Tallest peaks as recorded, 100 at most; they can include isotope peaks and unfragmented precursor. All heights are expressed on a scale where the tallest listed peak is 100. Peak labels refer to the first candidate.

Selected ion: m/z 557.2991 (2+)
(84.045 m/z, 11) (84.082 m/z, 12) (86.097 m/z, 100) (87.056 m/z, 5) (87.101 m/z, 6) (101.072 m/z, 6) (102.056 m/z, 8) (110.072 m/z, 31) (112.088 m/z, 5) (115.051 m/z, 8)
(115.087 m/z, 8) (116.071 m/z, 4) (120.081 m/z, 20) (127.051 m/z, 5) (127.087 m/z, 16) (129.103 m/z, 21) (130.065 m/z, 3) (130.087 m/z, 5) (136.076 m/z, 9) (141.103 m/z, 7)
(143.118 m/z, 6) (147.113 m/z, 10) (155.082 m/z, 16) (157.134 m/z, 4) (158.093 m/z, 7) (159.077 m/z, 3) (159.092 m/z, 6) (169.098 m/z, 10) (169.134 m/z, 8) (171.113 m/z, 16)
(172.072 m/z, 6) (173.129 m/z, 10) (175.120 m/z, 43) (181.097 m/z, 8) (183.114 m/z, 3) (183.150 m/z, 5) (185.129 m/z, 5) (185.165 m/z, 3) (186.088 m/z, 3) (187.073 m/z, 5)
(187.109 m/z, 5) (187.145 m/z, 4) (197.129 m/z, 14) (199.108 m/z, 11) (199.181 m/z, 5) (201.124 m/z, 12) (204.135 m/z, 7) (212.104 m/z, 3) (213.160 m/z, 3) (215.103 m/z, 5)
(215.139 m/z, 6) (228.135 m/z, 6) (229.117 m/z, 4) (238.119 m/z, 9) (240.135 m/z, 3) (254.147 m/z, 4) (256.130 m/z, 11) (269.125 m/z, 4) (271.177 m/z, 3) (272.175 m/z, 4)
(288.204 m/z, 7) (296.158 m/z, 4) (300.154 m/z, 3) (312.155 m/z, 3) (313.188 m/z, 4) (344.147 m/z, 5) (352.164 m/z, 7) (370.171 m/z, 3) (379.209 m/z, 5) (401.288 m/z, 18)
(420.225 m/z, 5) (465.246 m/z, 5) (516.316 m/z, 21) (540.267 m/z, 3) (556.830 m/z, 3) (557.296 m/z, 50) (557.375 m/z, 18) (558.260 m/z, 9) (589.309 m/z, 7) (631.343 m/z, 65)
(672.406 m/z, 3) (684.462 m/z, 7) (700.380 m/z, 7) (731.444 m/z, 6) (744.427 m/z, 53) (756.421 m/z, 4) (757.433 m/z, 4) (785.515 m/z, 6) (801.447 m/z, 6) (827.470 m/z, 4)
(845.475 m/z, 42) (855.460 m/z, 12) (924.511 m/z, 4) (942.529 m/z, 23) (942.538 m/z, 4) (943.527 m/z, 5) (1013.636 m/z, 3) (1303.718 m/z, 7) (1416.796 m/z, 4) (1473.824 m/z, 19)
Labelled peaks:
mz,ion
86.097,immonium L/I
87.056,a2
87.101,immonium L/I isotope
112.088,immonium R-NH3
115.051,b2
127.087,int. GP-CO
155.082,int. GP
158.093,y1-NH3
171.113,int. PT-CO
172.072,b3
175.120,y1
181.097,int. PT-H2O
187.145,int. TL-CO
197.129,int. TL-H2O
199.108,int. PT
201.124,int. LD-CO
212.104,int. GGP
215.139,int. TL
229.117,int. LD
238.119,int. GPT-H2O
256.130,int. GPT
269.125,b4
271.177,y2-NH3
288.204,y2
344.147,int. LDD
352.164,b5-H2O
370.171,b5
401.288,y3
465.246,b6-H2O
516.316,y4
557.296,precursor++
631.343,y5
744.427,y6
827.470,y7-H2O
845.475,y7
924.511,y8-H2O
942.529,y8
943.527,y8 isotope
Best hit: GGGPTLDDILR
Confidence in the match: 0.99
Could also be: none
Chemical formula: C47H80N14O17; Backbone bonds with an ion: 9 of 10; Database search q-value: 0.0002; Protein's organism: Streptomyces rimosus; Precursor neutral mass: 1112.584 Da; Order not fixed by the main ion series: none

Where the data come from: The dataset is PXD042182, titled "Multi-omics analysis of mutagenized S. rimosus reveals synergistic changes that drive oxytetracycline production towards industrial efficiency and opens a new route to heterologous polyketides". The origin of the sample is Streptomyces rimosus subsp. rimosus. The sample: material: cells. Digestion was done with trypsin. Analysis was carried out on Q Exactive HF. The peak lists were processed by MaxQuant, which moves fragments of known charge to their 1+ m/z.